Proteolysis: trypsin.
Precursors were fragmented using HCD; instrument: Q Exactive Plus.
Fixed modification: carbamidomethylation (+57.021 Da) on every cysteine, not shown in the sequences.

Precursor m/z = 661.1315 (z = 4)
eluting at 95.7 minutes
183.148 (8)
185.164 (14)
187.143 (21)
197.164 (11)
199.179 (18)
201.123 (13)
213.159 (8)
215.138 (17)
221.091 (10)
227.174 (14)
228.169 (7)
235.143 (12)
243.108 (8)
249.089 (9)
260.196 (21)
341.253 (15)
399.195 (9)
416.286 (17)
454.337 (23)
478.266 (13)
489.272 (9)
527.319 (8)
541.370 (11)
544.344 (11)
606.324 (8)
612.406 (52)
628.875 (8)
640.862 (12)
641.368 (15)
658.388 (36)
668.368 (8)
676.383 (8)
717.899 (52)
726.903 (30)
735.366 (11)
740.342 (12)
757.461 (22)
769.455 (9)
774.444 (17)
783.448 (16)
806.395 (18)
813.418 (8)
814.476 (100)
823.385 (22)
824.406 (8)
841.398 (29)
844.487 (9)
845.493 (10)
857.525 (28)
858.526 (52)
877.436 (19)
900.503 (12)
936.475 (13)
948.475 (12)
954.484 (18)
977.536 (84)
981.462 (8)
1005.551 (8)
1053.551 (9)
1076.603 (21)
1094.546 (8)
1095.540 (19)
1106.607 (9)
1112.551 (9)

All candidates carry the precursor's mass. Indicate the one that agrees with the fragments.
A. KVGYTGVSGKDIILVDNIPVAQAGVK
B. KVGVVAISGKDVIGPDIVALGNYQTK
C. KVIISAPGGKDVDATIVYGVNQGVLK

(C)
Matches among the b and y ions: 5 for A, 2 for B and 18 for C.

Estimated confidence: 99%
Matched peaks:
internal VI-CO	185.16
internal TI-CO	187.14
internal II-CO	199.18
internal IS	201.12
internal VI	213.16
internal TI	215.14
internal YG	221.09
internal II	227.17
b2	228.17
internal NQ	243.11
y2	260.20
b3	341.25
internal GVNQ	399.20
y4	416.29
b4	454.34
y9 2+	489.27
y5-NH3	527.32
b5	541.37
y5	544.34
b6	612.41
b13 2+	640.86
b13 2+ 13C	641.37
y6	658.39
b14 2+	676.38
b15-H2O 2+	717.90
b15 2+	726.90
y7	757.46
b16-H2O 2+	774.44
b16 2+	783.45
y8	814.48
y9	977.54
y10	1076.60